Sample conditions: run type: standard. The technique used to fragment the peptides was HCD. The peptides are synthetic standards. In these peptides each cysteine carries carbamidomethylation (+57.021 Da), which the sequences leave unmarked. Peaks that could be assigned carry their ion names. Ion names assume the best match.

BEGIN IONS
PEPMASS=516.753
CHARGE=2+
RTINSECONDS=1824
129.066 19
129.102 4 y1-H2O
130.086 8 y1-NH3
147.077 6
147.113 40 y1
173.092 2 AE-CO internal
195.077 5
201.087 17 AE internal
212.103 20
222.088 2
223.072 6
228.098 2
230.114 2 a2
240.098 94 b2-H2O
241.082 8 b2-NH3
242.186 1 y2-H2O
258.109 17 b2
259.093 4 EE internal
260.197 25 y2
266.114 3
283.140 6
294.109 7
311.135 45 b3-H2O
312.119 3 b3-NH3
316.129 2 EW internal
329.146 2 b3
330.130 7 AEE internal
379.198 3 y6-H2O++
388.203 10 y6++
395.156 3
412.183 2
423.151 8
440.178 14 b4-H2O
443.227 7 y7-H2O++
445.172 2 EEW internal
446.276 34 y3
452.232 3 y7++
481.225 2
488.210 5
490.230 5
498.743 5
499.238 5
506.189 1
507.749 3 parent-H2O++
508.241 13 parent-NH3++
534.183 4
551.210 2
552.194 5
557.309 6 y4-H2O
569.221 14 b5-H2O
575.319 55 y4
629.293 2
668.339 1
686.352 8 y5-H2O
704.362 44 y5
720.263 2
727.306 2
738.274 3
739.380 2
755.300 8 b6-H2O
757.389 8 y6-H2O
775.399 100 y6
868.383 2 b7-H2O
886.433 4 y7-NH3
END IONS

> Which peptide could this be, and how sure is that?
EQAEEWLK
Match confidence: 99%

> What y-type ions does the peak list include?
y1, y2, y3, y4, y5, y6 and y7.

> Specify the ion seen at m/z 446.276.
It is y3 at m/z 446.276: the last 3 residues (WLK), charge 1+.